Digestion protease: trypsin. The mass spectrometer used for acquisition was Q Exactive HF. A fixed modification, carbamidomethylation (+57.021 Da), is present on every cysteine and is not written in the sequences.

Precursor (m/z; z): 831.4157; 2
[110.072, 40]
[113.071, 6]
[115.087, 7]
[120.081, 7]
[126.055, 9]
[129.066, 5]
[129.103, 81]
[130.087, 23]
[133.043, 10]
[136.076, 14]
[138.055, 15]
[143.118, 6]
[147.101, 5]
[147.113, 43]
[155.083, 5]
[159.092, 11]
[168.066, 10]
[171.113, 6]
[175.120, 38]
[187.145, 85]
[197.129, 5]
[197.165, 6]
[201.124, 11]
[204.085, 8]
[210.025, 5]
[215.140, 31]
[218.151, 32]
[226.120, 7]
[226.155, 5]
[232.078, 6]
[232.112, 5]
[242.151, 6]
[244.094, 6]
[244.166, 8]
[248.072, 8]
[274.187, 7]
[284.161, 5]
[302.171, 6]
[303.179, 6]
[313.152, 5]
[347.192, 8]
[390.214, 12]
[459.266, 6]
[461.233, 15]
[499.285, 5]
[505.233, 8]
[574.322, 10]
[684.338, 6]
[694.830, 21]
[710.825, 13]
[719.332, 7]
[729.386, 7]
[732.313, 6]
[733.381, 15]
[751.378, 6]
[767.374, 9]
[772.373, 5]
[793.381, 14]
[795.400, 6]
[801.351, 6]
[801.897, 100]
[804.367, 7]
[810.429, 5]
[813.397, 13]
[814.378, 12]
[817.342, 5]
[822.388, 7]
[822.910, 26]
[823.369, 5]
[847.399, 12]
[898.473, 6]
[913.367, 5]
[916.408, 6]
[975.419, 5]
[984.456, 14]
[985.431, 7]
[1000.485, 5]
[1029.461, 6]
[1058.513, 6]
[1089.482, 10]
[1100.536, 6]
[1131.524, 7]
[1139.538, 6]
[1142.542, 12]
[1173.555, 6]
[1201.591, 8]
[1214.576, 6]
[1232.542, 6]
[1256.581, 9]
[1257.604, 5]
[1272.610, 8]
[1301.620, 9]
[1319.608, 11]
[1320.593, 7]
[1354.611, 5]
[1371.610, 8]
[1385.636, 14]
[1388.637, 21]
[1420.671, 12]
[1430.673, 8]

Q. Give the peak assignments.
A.
147.113,y1 +K
390.214,y3 +GW
505.233,y4 +D
719.332,y6 +DV
847.399,y7 +Q
984.456,y8 +H
1131.524,y9 +F
1319.608,y11 +ST
1420.671,y12 +T
710.825,y12 2+
767.374,y13 2+ +I
1058.513,b9
1272.610,b11 +VD
129.103,y1-H2O
130.087,y1-NH3
1214.576,y10-H2O
822.910,parent-NH3 2+
284.161,ITS-H2O internal
302.171,ITS internal
110.072,imm(H)
120.081,imm(F)
159.092,imm(W)

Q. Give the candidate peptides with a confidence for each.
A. KITSTFHQDVDGWK
Assignment confidence: strong

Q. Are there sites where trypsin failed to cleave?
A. 1 altogether: after K1.

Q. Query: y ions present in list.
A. y1, y3, y4, y6, y7, y8, y9, y11, y12 and y13.

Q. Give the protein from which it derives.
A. Laminin subunit gamma-2 (LAMC2, Q13753), residues 206 to 219.